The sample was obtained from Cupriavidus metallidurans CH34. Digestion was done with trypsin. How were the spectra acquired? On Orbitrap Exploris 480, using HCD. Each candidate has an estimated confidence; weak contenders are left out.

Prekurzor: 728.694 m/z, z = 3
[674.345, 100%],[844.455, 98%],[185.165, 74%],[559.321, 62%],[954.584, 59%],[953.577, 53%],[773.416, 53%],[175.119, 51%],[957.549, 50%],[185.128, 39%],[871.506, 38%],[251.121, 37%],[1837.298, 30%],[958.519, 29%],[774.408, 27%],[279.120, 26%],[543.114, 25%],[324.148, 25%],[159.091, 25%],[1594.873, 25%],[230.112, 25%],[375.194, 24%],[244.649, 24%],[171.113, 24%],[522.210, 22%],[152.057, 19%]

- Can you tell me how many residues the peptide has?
  The peptide is 19 residues long.

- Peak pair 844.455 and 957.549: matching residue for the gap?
  Subtraction gives 113.094, which matches the residue mass of leucine or isoleucine (L/I) (113.084).

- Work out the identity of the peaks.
  171.113 = internal AV; 175.119 = y1; 185.128 = internal LA; 230.112 = internal TQ; 244.649 = y4++; 251.121 = a2; 279.120 = b2; 375.194 = y3; 559.321 = y5; 674.345 = y6; 773.416 = y7; 774.408 = y14++; 844.455 = y8; 957.549 = y9

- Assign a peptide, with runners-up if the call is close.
  * MFETQYNELALAVDAIAER	near certain

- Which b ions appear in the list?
  b2.

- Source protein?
  DNA protection during starvation or oxydative stress transcription regulator protein Metalloregulation DNA-binding stress protein (dpsA, Q1LJ63), residues 57 to 75.

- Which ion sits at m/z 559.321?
  The identity of the m/z 559.321 peak is y5: the last 5 residues (AIAER), charge 1+.

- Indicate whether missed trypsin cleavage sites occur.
  There are none.